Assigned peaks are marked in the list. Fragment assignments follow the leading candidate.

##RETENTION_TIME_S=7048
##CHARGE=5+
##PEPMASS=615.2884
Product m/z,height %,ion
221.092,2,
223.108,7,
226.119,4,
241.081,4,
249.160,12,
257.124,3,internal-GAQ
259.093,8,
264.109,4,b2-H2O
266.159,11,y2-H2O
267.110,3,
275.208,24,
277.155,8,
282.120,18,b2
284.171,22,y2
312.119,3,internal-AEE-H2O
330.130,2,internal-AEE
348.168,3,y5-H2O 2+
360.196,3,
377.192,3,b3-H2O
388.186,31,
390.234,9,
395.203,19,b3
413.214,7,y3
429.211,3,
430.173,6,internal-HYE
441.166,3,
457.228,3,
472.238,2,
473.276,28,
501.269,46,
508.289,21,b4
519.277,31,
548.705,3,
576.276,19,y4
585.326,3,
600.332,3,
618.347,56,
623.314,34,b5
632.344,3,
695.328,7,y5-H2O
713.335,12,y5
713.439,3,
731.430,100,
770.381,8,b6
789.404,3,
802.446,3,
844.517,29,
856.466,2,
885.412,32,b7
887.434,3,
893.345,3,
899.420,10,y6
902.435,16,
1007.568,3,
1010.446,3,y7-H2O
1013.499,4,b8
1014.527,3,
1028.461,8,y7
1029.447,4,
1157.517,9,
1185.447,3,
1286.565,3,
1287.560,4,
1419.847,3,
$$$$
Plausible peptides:
#1 [Carbamidomethyl]-HSLLDFDKPVSYGAQAEEEWHYEHK 0.55
#2 H[Carbamidomethyl]SLLDFDKPVSYGAQAEEEWHYEHK 0.15
Same sequence; the site is what is uncertain.
Measured neutral mass: 3071.406 Da

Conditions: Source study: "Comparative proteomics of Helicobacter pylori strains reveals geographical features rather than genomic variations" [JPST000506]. Sample details: organism: Helicobacter pylori. Digestion: trypsin.